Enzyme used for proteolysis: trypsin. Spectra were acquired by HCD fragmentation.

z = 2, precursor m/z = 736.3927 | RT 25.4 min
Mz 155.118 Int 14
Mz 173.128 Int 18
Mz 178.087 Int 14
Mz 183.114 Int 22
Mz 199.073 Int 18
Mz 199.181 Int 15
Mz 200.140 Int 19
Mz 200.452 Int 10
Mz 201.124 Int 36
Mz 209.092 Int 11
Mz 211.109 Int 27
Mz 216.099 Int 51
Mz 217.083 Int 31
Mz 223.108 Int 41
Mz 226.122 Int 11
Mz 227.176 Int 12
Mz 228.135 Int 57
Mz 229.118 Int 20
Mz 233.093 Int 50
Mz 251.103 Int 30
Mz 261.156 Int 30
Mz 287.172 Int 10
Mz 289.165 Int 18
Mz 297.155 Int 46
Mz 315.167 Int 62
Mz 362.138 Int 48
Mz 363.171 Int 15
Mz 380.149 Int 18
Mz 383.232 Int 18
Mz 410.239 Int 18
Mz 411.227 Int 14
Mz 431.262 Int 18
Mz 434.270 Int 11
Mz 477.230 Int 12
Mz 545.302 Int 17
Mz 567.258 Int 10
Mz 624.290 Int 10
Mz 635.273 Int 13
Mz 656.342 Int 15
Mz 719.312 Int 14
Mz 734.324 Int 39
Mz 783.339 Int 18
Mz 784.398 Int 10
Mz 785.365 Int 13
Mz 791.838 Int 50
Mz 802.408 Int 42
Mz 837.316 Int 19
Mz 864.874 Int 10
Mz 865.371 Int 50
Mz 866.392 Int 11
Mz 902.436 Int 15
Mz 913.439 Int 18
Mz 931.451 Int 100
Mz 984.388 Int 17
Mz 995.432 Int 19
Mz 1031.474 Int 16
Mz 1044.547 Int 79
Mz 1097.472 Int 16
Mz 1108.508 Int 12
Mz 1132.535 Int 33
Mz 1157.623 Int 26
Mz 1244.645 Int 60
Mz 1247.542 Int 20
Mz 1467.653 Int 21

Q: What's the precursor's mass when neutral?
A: Neutral mass = 2 × (m/z − 1.00728) = 1470.771 Da.

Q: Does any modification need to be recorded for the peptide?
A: Modifications to report: none.

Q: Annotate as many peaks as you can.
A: y2 +NK (261.156); y4 +GL (431.262); y5 +N (545.302); y7 +EQ (802.408); y8 +E (931.451); y10 +LL (1157.623); y11 +S (1244.645); b2 +IN (228.135); b3 +S (315.167); y6-NH3 (656.342); y7-H2O (784.398); y8-H2O (913.439); b2-NH3 (211.109); b3-H2O (297.155); b4-H2O (410.239); b4-NH3 (411.227); a2 (200.140); a3 (287.172); internal SL-CO (173.128); internal SL-H2O (183.114); internal LL-CO (199.181); internal SL (201.124); internal LL (227.176)

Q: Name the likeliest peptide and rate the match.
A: INSLLEEQNGLNK
Confidence: 0.99